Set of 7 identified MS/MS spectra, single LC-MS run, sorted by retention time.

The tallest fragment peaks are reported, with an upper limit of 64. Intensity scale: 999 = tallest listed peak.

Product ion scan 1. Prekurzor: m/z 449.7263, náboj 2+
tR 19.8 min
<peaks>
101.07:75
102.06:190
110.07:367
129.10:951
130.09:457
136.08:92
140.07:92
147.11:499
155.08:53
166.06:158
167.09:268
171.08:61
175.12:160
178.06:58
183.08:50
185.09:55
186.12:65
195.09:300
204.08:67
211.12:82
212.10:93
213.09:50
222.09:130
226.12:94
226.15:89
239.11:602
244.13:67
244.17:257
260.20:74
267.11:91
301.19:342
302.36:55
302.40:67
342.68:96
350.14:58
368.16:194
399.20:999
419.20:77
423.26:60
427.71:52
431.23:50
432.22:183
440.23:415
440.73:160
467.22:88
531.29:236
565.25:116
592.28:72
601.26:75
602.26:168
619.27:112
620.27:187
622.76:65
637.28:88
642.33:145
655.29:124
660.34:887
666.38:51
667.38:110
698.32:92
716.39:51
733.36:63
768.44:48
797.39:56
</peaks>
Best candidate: THEVMGPK (confident)
Mods: none; Cleavages seen: 7 of 7; Residues the ladder does not order: none
Annotated peaks: 102.06 immonium E, 110.07 immonium H, 129.10 y1-H2O, 130.09 y1-NH3, 147.11 y1, 155.08 internal GP, 211.12 a2, 226.15 y2-H2O, 239.11 b2, 244.17 y2, 267.11 internal HE, 301.19 y3, 350.14 b3-H2O, 368.16 b3, 399.20 y7^2+, 432.22 y4, 467.22 b4, 531.29 y5, 637.28 b6-H2O, 642.33 y6-H2O, 655.29 b6, 660.34 y6, 797.39 y7

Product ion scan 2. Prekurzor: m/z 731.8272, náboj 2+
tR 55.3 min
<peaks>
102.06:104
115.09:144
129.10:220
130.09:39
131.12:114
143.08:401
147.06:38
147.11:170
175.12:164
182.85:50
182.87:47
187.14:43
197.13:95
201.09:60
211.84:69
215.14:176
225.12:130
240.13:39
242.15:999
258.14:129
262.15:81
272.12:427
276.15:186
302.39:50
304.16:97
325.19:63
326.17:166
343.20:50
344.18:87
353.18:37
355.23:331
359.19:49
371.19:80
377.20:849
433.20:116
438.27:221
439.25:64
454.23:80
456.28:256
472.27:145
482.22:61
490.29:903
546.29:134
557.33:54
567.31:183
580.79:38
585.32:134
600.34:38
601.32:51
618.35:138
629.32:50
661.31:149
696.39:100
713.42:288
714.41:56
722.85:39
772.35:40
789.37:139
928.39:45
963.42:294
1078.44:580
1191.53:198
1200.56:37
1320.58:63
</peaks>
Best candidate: AAEIDC(pam)QDIEER (fairly confident)
Mods: propionamide on C6; Cleavages seen: 10 of 11; Residues the ladder does not order: none
Annotated peaks: 102.06 immonium E, 115.09 a2, 143.08 b2, 175.12 y1, 272.12 b3, 304.16 y2, 433.20 y3, 546.29 y4, 661.31 y5, 772.35 y6-NH3, 789.37 y6, 963.42 y7, 1078.44 y8, 1191.53 y9, 1320.58 y10

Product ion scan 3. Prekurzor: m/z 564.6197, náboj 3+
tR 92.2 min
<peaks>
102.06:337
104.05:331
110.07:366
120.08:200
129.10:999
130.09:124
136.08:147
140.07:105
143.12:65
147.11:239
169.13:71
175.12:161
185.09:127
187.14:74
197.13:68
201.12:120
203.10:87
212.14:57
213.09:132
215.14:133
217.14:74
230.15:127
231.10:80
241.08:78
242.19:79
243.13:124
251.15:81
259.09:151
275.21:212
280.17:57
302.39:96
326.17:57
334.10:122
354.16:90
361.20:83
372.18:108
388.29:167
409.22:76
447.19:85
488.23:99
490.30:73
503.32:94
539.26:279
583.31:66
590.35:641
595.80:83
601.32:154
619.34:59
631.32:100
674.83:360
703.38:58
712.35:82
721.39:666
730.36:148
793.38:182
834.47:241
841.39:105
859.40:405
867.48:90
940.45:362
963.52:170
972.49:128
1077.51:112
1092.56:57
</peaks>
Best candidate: ETISALHFC(pam)ETLTR (fairly confident)
Mods: propionamide on C9; Cleavages seen: 10 of 13; Protein: Syntaxin-binding protein 5 (Stxbp5, Q8K400); Residues the ladder does not order: E1-T2, T11-T13
Annotated peaks: 102.06 a1, 110.07 immonium H, 120.08 immonium F, 175.12 y1, 203.10 a2, 213.09 b2-H2O, 231.10 b2, 326.17 b3-H2O, 409.22 internal SALH, 490.30 y4, 539.26 y8^2+, 595.80 y9^2+, 619.34 y5, 631.32 y10^2+, 674.83 y11^2+, 793.38 y6, 940.45 y7, 1077.51 y8

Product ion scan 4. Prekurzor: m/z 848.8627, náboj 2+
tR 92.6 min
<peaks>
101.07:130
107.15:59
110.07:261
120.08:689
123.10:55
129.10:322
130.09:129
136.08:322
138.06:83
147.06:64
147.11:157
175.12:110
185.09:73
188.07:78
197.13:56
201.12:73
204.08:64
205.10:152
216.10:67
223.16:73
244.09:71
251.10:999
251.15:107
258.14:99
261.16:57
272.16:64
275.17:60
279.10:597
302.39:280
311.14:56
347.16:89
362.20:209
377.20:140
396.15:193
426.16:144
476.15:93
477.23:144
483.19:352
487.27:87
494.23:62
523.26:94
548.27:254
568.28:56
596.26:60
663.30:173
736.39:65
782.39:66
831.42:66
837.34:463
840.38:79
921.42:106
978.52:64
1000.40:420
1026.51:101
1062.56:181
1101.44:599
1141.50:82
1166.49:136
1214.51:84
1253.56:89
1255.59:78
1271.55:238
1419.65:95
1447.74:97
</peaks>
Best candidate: DYFGLTYC(pam)DADSQK (fairly confident)
Mods: propionamide on C8; Cleavages seen: 12 of 13; Protein: Erythrocyte membrane protein band 4.1 like 1 (Epb41l1, E9PV14); Residues the ladder does not order: D1-Y2
Annotated peaks: 101.07 immonium Q, 120.08 immonium F, 129.10 y1-H2O, 130.09 y1-NH3, 136.08 immonium Y, 147.11 y1, 205.10 internal FG, 216.10 internal SQ, 251.10 a2, 258.14 y2-NH3, 272.16 internal GLT, 275.17 y2, 279.10 b2, 311.14 internal YF, 362.20 y3, 426.16 b3, 476.15 internal C(pam)DAD, 477.23 y4, 483.19 b4, 548.27 y5, 568.28 a5, 596.26 b5, 663.30 y6, 837.34 y7, 1000.40 y8, 1101.44 y9, 1271.55 y11

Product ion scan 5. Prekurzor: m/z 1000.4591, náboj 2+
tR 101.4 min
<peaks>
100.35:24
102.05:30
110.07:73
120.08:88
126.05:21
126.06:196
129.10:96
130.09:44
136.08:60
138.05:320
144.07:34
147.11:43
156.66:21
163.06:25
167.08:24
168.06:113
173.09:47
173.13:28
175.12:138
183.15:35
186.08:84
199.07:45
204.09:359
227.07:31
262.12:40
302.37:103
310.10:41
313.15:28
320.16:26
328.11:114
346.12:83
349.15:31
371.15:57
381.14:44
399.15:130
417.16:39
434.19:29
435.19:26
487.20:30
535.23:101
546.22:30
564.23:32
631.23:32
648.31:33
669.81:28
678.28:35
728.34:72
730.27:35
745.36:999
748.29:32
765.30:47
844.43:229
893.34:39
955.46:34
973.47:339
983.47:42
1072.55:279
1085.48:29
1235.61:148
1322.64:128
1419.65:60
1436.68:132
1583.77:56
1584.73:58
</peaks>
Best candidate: EDTAFNSYVEVPIGC(cam)E(me)R (fairly confident)
Mods: carbamidomethylation on C15 and methylation on E16; Cleavages seen: 12 of 16; Residues the ladder does not order: E1-T3, G14-E16
Annotated peaks: 102.05 a1, 120.08 immonium F, 136.08 immonium Y, 173.09 internal TA, 175.12 y1, 227.07 b2-H2O, 262.12 internal FN, 320.16 internal TAF, 328.11 b3-H2O, 346.12 b3, 349.15 internal FNS, 399.15 b4-H2O, 417.16 b4, 435.19 internal DTAF, 535.23 y4, 546.22 b5-H2O, 564.23 b5, 648.31 y5, 678.28 b6, 728.34 y6-NH3, 745.36 y6, 765.30 b7, 844.43 y7, 955.46 y8-H2O, 973.47 y8, 1072.55 y9, 1235.61 y10, 1322.64 y11, 1419.65 y12-NH3, 1436.68 y12, 1583.77 y13

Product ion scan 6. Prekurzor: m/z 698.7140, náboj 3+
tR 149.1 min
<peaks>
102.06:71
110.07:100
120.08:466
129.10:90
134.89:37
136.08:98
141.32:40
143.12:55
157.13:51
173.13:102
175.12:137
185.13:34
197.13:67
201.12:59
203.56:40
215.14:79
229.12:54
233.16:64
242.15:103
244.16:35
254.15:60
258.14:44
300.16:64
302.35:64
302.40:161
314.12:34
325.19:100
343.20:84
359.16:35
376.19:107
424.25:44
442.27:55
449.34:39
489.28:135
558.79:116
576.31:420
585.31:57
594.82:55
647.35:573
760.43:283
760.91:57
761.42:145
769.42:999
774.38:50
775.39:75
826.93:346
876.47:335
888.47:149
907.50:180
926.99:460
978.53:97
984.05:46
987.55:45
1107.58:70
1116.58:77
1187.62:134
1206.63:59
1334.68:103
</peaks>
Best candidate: AGLTVDPVIVEAFLASLSNR with a sodium ion in place of a proton (+21.982 Da) (unlocalised) (fairly confident)
Annotated peaks: 102.06 immonium E, 120.08 immonium F, 157.13 internal LA-CO, 173.13 internal TV-CO, 175.12 y1, 185.13 internal LA, 197.13 internal PV, 201.12 internal TV, 215.14 internal LT, 229.12 internal VE, 242.15 b3, 300.16 internal VEA, 325.19 b4-H2O, 343.20 b4, 359.16 y3-NH3, 376.19 y3, 424.25 b5-H2O, 442.27 b5, 489.28 y4, 576.31 y5, 594.82 y11-H2O^2+, 647.35 y6, 760.43 y7, 761.42 y7 isotope, 775.39 b8, 826.93 y15^2+, 876.47 y16^2+, 888.47 b9, 907.50 y8, 926.99 y17^2+, 978.53 y9, 987.55 b10, 1107.58 y10, 1116.58 b11, 1187.62 b12, 1206.63 y11, 1334.68 b13

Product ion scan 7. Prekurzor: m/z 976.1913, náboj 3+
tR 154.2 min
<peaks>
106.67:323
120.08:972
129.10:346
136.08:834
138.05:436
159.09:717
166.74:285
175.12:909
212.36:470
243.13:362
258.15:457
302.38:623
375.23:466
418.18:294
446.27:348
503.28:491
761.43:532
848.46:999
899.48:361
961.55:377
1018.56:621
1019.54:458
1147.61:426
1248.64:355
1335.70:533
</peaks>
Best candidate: VGVSSSILQGLWISYSTEGLSMALASLR picked at isotope +1 (fairly confident)
Mods: none; Cleavages seen: 10 of 27; Residues the ladder does not order: V1-Y15, M22-L24, S26-L27
Annotated peaks: 129.10 a2, 136.08 immonium Y, 159.09 immonium W, 175.12 y1, 258.15 internal GLS, 375.23 y3, 446.27 y4, 761.43 y7, 848.46 y8, 961.55 y9, 1018.56 y10, 1019.54 y10 isotope, 1147.61 y11, 1248.64 y12, 1335.70 y13

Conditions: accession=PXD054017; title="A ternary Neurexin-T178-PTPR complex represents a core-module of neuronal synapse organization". Organisms in this study: Mus musculus and Rattus norvegicus. Experimental condition: material: brain membrane fraction; treatment: none (input membranes); method: Q Exactive HF-X, HCD top25. Proteins were subjected to digestion with trypsin. The spectra were recorded with HCD fragmentation.